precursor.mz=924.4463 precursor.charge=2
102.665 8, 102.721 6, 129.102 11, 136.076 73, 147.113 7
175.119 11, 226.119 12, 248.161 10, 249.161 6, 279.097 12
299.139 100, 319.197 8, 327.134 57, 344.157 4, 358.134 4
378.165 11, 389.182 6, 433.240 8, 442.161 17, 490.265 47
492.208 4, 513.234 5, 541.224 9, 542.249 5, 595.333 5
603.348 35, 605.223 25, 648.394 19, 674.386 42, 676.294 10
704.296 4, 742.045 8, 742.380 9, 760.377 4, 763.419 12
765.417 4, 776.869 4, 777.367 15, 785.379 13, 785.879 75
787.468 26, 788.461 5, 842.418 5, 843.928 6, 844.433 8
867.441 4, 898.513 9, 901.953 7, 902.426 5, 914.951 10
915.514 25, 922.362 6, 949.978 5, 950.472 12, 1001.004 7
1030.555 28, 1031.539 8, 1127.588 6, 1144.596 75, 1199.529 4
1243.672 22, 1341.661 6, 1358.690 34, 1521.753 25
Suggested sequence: YYYDVNDQLALGNATK (prob. 0.99)
Formula: C83H122N20O28 | Calculated monoisotopic mass: 1846.8737 Da | Intensity explained: 69% | Bonds covered: 14 of 15 | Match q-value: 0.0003 | Organism: Cellulophaga lytica | Observed mass: 1846.878 Da | Peptide ends: one end was not made by the enzyme | Order not fixed by the main ion series: none
Matched peaks: 147.113 is y1, 248.161 is y2, 319.197 is y3, 433.240 is y4, 490.265 is y5, 603.348 is y6, 674.386 is y7, 787.468 is y8, 915.514 is y9, 1030.555 is y10, 1144.596 is y11, 1243.672 is y12, 1358.690 is y13, 1521.753 is y14, 327.134 is b2, 605.223 is b4, 704.296 is b5, 129.102 is y1-18, 898.513 is y9-17, 1341.661 is y13-17, 299.139 is a2, 676.294 is a5, 279.097 is YD internal, 344.157 is GNAT internal, 358.134 is NDQ internal, 378.165 is YDV internal, 442.161 is YYD internal, 492.208 is YDVN internal, 136.076 is immonium Y

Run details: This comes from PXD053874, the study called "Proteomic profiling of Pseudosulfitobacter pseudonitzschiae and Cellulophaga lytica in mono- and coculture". Species in the dataset: Cellulophaga lytica and Pseudosulfitobacter pseudonitzschiae. Recorded for this sample: material: cells from agar colonies; medium: RMAR agar (1.2% agar). The protease used was trypsin. The spectra come from Orbitrap Exploris 480, and fragmentation was by HCD.